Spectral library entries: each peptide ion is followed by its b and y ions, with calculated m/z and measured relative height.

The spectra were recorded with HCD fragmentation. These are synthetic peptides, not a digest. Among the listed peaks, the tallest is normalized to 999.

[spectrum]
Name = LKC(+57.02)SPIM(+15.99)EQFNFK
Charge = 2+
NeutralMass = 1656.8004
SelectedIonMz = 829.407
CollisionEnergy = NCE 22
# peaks
[147.113,90] y1
[242.186,559] b2
[294.181,260] y2
[402.217,559] b3
[408.224,190] y3
[489.249,410] b4
[555.293,110] y4
[585.287,150] y9^2+
[683.351,140] y5
[699.386,100] b6
[708.818,999] y11^2+
[756.355,290] b12^2+
[772.865,340] y12^2+
[812.394,370] y6
[846.421,120] b7
[959.429,100] y7
[975.464,160] b8
[1103.522,150] b9
[1169.566,759] y9
[1250.591,150] b10
[1256.598,619] y10
[1364.634,180] b11
[1416.629,849] y11
[1511.702,100] b12

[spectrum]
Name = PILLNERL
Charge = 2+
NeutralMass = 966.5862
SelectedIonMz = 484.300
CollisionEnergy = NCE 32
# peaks
[132.102,110] y1
[211.144,350] b2
[288.203,30] y2
[324.228,80] b3
[531.289,180] y4
[644.373,470] y5
[757.457,999] y6
[870.541,330] y7

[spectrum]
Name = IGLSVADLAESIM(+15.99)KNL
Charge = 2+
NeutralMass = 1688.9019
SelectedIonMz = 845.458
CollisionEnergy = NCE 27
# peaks
[132.102,154] y1
[171.113,205] b2
[246.145,115] y2
[284.197,269] b3
[371.229,295] b4
[374.240,384] y3
[470.297,205] b5
[521.275,435] y4
[541.334,90] b6
[634.359,115] y5
[656.361,346] b7
[721.391,384] y6
[769.445,141] b8
[779.911,384] b15^2+
[788.916,192] y15^2+
[840.483,154] b9
[850.434,282] y7
[921.471,512] y8
[969.525,141] b10
[1034.555,384] y9
[1056.557,90] b11
[1149.582,500] y10
[1220.619,999] y11
[1319.688,205] y12
[1406.720,307] y13

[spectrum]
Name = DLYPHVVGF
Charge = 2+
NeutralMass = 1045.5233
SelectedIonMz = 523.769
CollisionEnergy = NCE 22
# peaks
[166.086,270] y1
[223.108,310] y2
[229.118,589] b2
[322.176,30] y3
[392.182,190] b3
[409.713,330] y7^2+
[441.229,20] b8^2+
[466.255,30] y8^2+
[558.303,120] y5
[626.293,10] b5
[655.356,999] y6
[725.362,70] b6
[818.420,939] y7
[824.430,310] b7
[881.452,130] b8

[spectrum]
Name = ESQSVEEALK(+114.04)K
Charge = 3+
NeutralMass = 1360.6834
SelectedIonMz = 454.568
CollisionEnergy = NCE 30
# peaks
[147.113,260] y1
[217.082,70] b2
[251.671,50] y3^2+
[287.190,80] y4^2+
[345.140,90] b3
[389.251,959] y2
[416.232,50] y6^2+
[432.173,190] b4
[465.766,60] y7^2+
[502.335,839] y3
[509.282,50] y8^2+
[531.241,70] b5
[573.372,999] y4
[660.284,70] b6
[702.414,859] y5
[789.326,40] b7
[831.457,759] y6
[930.525,50] y7
[1017.557,70] y8

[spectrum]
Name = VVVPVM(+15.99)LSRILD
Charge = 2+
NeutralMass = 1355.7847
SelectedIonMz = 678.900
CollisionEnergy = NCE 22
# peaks
[199.144,310] b2
[247.129,30] y2
[298.213,230] b3
[360.213,10] y3
[499.297,30] b9^2+
[516.314,10] y4
[530.297,999] y9^2+
[555.839,120] b10^2+
[579.831,330] y10^2+
[603.346,20] y5
[612.381,110] b11^2+
[716.430,10] y6
[863.466,20] y7
[997.586,20] b9
[1059.587,370] y9
[1110.670,30] b10
[1158.655,50] y10

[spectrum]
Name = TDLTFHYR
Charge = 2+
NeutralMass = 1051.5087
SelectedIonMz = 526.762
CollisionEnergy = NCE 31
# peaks
[175.119,140] y1
[217.082,609] b2
[311.658,120] y4^2+
[330.166,160] b3
[338.182,240] y2
[362.182,210] y5^2+
[418.724,390] y6^2+
[431.214,80] b4
[475.241,450] y3
[476.238,220] y7^2+
[622.310,739] y4
[715.341,20] b6
[723.357,999] y5
[836.441,450] y6
[951.468,130] y7

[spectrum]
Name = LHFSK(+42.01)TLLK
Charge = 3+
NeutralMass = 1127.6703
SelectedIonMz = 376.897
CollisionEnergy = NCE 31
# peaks
[147.113,629] y1
[187.144,270] y3^2+
[251.150,999] b2
[260.197,609] y2
[373.281,230] y3
[378.706,20] b6^2+
[398.219,529] b3
[474.329,300] y4
[485.251,120] b4
[655.356,30] b5
[756.404,40] b6